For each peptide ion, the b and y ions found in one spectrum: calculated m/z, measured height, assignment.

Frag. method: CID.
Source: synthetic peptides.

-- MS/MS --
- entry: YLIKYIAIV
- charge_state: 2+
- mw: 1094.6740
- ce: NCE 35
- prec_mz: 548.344
mz:231.170 ab:7 y2 | mz:259.670 ab:1 b4++ | mz:277.155 ab:14 b2 | mz:302.207 ab:3 y3 | mz:341.202 ab:1 b5++ |
mz:353.729 ab:1 y6++ | mz:390.239 ab:4 b3 | mz:397.744 ab:1 b6++ | mz:410.271 ab:1 y7++ | mz:415.292 ab:1 y4 |
mz:433.263 ab:20 b7++ | mz:466.813 ab:1 y8++ | mz:489.805 ab:100 b8++ | mz:518.334 ab:3 b4 | mz:578.355 ab:2 y5 |
mz:681.397 ab:1 b5 | mz:706.450 ab:8 y6 | mz:794.481 ab:14 b6 | mz:819.534 ab:24 y7 | mz:865.518 ab:62 b7 |
mz:932.618 ab:1 y8 | mz:978.602 ab:40 b8

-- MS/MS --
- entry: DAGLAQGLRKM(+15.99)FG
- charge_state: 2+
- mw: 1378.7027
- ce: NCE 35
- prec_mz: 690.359
mz:187.071 ab:1 b2 | mz:223.108 ab:2 y2 | mz:244.093 ab:14 b3 | mz:357.177 ab:10 b4 | mz:370.143 ab:6 y3 |
mz:384.215 ab:1 y6++ | mz:428.214 ab:10 b5 | mz:476.755 ab:3 y8++ | mz:498.238 ab:11 y4 | mz:505.791 ab:2 b10++ |
mz:512.274 ab:16 y9++ | mz:556.273 ab:4 b6 | mz:568.816 ab:8 y10++ | mz:579.308 ab:23 b11++ | mz:597.327 ab:25 y11++ |
mz:613.294 ab:3 b7 | mz:632.845 ab:100 y12++ | mz:652.843 ab:10 b12++ | mz:654.339 ab:20 y5 | mz:726.378 ab:3 b8 |
mz:767.423 ab:8 y6 | mz:824.445 ab:38 y7 | mz:882.479 ab:18 b9 | mz:952.503 ab:27 y8 | mz:1010.574 ab:29 b10 |
mz:1023.540 ab:28 y9 | mz:1136.625 ab:1 y10 | mz:1157.609 ab:1 b11 | mz:1193.646 ab:1 y11

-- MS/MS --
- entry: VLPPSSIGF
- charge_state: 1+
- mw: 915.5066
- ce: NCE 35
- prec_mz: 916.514
mz:310.213 ab:1 b3 | mz:336.192 ab:1 y3 | mz:407.265 ab:1 b4 | mz:423.224 ab:1 y4 | mz:494.297 ab:1 b5 |
mz:510.256 ab:1 y5 | mz:581.329 ab:2 b6 | mz:607.309 ab:1 y6 | mz:694.413 ab:13 b7 | mz:704.361 ab:100 y7 |
mz:751.435 ab:4 b8 | mz:817.445 ab:1 y8

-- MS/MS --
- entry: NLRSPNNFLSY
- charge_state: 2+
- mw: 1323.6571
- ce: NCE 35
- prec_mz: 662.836
mz:228.134 ab:1 b2 | mz:269.113 ab:28 y2 | mz:341.685 ab:1 b6++ | mz:382.197 ab:9 y3 | mz:384.235 ab:14 b3 |
mz:398.707 ab:1 b7++ | mz:471.267 ab:7 b4 | mz:472.241 ab:16 b8++ | mz:528.783 ab:53 b9++ | mz:529.266 ab:53 y4 |
mz:568.320 ab:1 b5 | mz:572.299 ab:100 b10++ | mz:605.814 ab:1 y10++ | mz:643.309 ab:1 y5 | mz:682.363 ab:5 b6 |
mz:757.352 ab:1 y6 | mz:796.406 ab:14 b7 | mz:854.404 ab:6 y7 | mz:941.436 ab:14 y8 | mz:943.474 ab:33 b8 |
mz:1056.558 ab:56 b9 | mz:1097.537 ab:8 y9 | mz:1143.591 ab:3 b10 | mz:1210.621 ab:1 y10

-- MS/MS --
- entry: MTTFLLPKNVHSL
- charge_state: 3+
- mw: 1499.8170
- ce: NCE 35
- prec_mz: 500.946
mz:178.600 ab:1 y3++ | mz:219.134 ab:2 y2 | mz:228.134 ab:1 y4++ | mz:233.095 ab:12 b2 | mz:285.156 ab:1 y5++ |
mz:334.143 ab:1 b3 | mz:356.193 ab:1 y3 | mz:397.730 ab:4 y7++ | mz:454.272 ab:4 y8++ | mz:455.261 ab:2 y4 |
mz:466.767 ab:5 b8++ | mz:481.212 ab:3 b4 | mz:510.814 ab:3 y9++ | mz:523.789 ab:1 b9++ | mz:569.304 ab:2 y5 |
mz:584.348 ab:6 y10++ | mz:594.296 ab:1 b5 | mz:634.872 ab:62 y11++ | mz:641.852 ab:4 b11++ | mz:685.396 ab:100 y12++ |
mz:697.399 ab:1 y6 | mz:707.380 ab:1 b6 | mz:794.452 ab:5 y7 | mz:804.432 ab:1 b7 | mz:907.536 ab:1 y8 |
mz:932.527 ab:1 b8 | mz:1020.620 ab:1 y9 | mz:1046.570 ab:1 b9 | mz:1145.639 ab:1 b10 | mz:1167.688 ab:1 y10

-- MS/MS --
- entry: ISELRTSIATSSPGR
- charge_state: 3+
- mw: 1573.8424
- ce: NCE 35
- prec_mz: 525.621
mz:165.100 ab:1 y3++ | mz:175.119 ab:3 y1 | mz:201.123 ab:1 b2 | mz:232.140 ab:2 y2 | mz:300.179 ab:1 b5++ |
mz:302.656 ab:2 y6++ | mz:350.703 ab:1 b6++ | mz:394.219 ab:13 b7++ | mz:394.717 ab:13 y8++ | mz:443.250 ab:5 b4 |
mz:488.757 ab:1 y10++ | mz:503.257 ab:82 y5 | mz:566.807 ab:14 y11++ | mz:599.351 ab:9 b5 | mz:604.305 ab:100 y6 |
mz:623.349 ab:9 y12++ | mz:672.362 ab:2 b13++ | mz:675.342 ab:61 y7 | mz:687.870 ab:45 y13++ | mz:700.399 ab:7 b6 |
mz:700.873 ab:7 b14++ | mz:731.386 ab:31 y14++ | mz:787.431 ab:36 b7 | mz:788.426 ab:19 y8 | mz:875.458 ab:1 y9 |
mz:900.515 ab:48 b8 | mz:971.552 ab:25 b9 | mz:976.506 ab:1 y10 | mz:1072.600 ab:2 b10 | mz:1132.607 ab:1 y11 |
mz:1159.632 ab:1 b11 | mz:1246.664 ab:1 b12

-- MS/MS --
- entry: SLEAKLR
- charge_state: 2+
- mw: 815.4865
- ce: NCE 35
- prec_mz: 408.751
mz:175.119 ab:7 y1 | mz:201.123 ab:32 b2 | mz:244.171 ab:4 y4++ | mz:265.153 ab:1 b5++ | mz:288.203 ab:14 y2 |
mz:308.692 ab:24 y5++ | mz:330.166 ab:11 b3 | mz:365.235 ab:20 y6++ | mz:401.203 ab:3 b4 | mz:416.298 ab:17 y3 |
mz:487.335 ab:63 y4 | mz:529.298 ab:1 b5 | mz:616.378 ab:100 y5 | mz:642.382 ab:4 b6 | mz:729.462 ab:1 y6

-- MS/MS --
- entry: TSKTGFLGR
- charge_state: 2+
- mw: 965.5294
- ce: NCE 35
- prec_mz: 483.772
mz:175.119 ab:2 y1 | mz:189.087 ab:2 b2 | mz:232.140 ab:4 y2 | mz:238.129 ab:1 b5++ | mz:275.161 ab:1 y5++ |
mz:317.182 ab:13 b3 | mz:345.224 ab:7 y3 | mz:368.205 ab:1 b7++ | mz:389.732 ab:79 y7++ | mz:418.230 ab:16 b4 |
mz:433.248 ab:19 y8++ | mz:475.251 ab:92 b5 | mz:492.293 ab:7 y4 | mz:549.314 ab:52 y5 | mz:622.320 ab:3 b6 |
mz:650.362 ab:100 y6 | mz:735.404 ab:2 b7 | mz:778.457 ab:12 y7 | mz:792.425 ab:1 b8 | mz:865.489 ab:1 y8